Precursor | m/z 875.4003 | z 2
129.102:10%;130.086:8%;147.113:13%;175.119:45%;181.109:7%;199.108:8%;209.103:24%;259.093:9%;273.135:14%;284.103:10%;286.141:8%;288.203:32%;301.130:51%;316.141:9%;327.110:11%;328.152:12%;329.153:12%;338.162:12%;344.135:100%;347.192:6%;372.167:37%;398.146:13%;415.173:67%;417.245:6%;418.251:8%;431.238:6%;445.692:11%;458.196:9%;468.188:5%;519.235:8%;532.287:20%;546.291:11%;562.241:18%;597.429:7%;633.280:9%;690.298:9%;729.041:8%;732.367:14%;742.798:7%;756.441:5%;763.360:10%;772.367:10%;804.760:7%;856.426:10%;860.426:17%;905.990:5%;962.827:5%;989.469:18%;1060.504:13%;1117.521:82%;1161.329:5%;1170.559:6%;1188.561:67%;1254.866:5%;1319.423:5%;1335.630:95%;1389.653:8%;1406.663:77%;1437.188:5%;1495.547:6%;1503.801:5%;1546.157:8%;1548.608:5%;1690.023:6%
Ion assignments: 175.12 = y1 +R, 431.24 = y4 +AAN, 532.29 = y5 +T, 732.37 = y7 +AE, 860.43 = y8 +Q, 989.47 = y9 +E, 1060.50 = y10 +A, 1117.52 = y11 +G, 1188.56 = y12 +A, 1335.63 = y13 +F, 1406.66 = y14 +A, 772.37 = y15 2+ +H, 344.14 = b2 +[+43.0058]-YH, 415.17 = b3 +A, 562.24 = b4 +F, 633.28 = b5 +A, 690.30 = b6 +G, 445.69 = b8 2+ +AE, 1170.56 = y12-H2O, 1389.65 = y14-NH3, 763.36 = y15-H2O 2+, 316.14 = a2, 181.11 = int(HA-CO), 209.10 = int(HA)
Possible identities:
1) [+43.0058]-YHAFAGAEQAETAANR (high)
Theoretical neutral mass: 1748.7867 Da; Backbone bonds with an ion: 12 of 15; Residues whose order the peaks leave open: A10-E11, A13-N15

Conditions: Origin (species): Homo sapiens. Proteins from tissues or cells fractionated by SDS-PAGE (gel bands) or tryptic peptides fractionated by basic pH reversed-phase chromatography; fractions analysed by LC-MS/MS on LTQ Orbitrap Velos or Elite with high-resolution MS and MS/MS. Fragmentation type: HCD.